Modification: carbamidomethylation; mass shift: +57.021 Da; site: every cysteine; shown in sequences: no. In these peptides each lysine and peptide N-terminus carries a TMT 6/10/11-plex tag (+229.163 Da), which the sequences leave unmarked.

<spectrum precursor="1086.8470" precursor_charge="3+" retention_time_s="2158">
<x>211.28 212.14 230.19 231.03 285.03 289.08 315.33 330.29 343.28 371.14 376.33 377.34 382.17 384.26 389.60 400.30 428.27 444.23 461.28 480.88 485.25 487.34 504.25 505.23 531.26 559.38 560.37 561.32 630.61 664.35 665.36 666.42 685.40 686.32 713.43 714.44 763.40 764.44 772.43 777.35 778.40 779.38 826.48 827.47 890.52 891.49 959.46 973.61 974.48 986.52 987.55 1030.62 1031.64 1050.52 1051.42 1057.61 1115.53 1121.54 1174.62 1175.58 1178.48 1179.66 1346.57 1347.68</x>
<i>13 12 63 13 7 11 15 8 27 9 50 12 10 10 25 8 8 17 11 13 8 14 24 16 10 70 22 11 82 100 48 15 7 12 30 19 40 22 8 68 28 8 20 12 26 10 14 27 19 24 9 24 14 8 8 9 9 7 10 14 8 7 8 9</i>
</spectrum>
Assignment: ITDAM[Oxidation]ICAGGSGASSCQGDSGGPLVCQK
Est. probability: 99%
Elemental formula: C125[13C]8H222N36[15N]2O48S4
Calculated monoisotopic mass: 3257.5191 Da
Cleavages seen: 15 of 27
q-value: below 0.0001
Protein match: Chymopasin (Ctrl, Q9ER05)
Labelled peaks: 376.33 is y1; 504.25 is y2; 664.35 is y3; 763.40 is y4; 973.61 is y6; 1030.62 is y7; 1174.62 is y9; 343.28 is b1; 444.23 is b2; 559.38 is b3; 777.35 is b5; 890.52 is b6; 1050.52 is b7; 1121.54 is b8; 1178.48 is b9; 315.33 is a1; 531.26 is a3; 487.34 is y2-NH3 or y6^2; 377.34 is y1 iso1; 560.37 is b3 iso1; 665.36 is y3 iso1; 764.44 is y4 iso1; 778.40 is b5 iso1; 891.49 is b6 iso1; 974.48 is y6 iso1; 1031.64 is y7 iso1; 1179.66 is b9 iso1

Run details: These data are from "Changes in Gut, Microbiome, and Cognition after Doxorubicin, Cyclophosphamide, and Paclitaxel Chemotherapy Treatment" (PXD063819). Sample organism: Mus musculus. Mice were treated with chemotherapy (doxorubicin, cyclophosphamide and paclitaxel) to relate intestinal inflammation, gut microbiome changes and cognitive changes. Proteins were quantified in one TMT multiplex combining treated and control samples, split into basic-pH super-fractions. enzyme=trypsin. Which instrument? Orbitrap Eclipse. The fragment scans are low resolution (about ±0.5 m/z).